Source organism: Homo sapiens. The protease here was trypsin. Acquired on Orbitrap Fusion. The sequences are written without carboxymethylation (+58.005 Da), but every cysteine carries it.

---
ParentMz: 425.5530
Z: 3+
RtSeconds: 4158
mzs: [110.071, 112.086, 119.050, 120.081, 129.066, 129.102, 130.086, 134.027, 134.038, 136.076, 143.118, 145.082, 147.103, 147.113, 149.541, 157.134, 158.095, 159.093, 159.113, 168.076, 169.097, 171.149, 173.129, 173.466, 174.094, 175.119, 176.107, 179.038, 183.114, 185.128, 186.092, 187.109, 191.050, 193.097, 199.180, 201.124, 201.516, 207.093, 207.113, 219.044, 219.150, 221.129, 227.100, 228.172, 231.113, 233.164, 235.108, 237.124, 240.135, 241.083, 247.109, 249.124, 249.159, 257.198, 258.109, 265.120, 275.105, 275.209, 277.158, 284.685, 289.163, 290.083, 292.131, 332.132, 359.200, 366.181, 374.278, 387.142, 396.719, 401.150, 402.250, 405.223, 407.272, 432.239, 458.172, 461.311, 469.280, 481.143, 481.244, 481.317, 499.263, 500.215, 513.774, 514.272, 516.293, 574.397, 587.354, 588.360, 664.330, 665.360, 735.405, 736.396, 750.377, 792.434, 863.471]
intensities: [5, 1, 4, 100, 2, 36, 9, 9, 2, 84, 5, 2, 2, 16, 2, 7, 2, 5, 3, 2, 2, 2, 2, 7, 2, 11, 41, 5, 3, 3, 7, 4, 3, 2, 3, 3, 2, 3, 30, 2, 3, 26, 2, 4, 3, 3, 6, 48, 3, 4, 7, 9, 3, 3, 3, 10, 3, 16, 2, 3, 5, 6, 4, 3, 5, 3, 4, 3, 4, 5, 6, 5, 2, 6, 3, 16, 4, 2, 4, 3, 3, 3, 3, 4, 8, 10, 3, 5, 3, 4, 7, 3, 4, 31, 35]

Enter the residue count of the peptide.
Number of residues: 11.

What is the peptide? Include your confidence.
1) FTYAGCLSVKK, probability 0.99

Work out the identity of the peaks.
120.081  imm(F)
129.066  internal-AG
129.102  y1-H2O
130.086  y1-NH3
136.076  imm(Y)
147.113  y1
159.113  internal-SV-CO
169.097  internal-SV-H2O
173.129  internal-LS-CO
183.114  internal-LS-H2O
187.109  internal-SV
191.050  internal-GC-CO
201.124  internal-LS
207.113  internal-YA-CO
219.044  internal-GC
221.129  a2
228.172  internal-VK
231.113  b2-H2O
235.108  internal-YA
237.124  internal-TY-CO
247.109  internal-TY-H2O
249.124  b2
257.198  y2-H2O
265.120  internal-TY
275.105  internal-CL
275.209  y2
290.083  internal-AGC
292.131  internal-YAG
359.200  y6-H2O++
374.278  y3
396.719  y7++
432.239  y8++
461.311  y4
513.774  y9++
514.272  y9++ isotope
574.397  y5
735.405  y6
792.434  y7
863.471  y8

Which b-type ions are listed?
b2.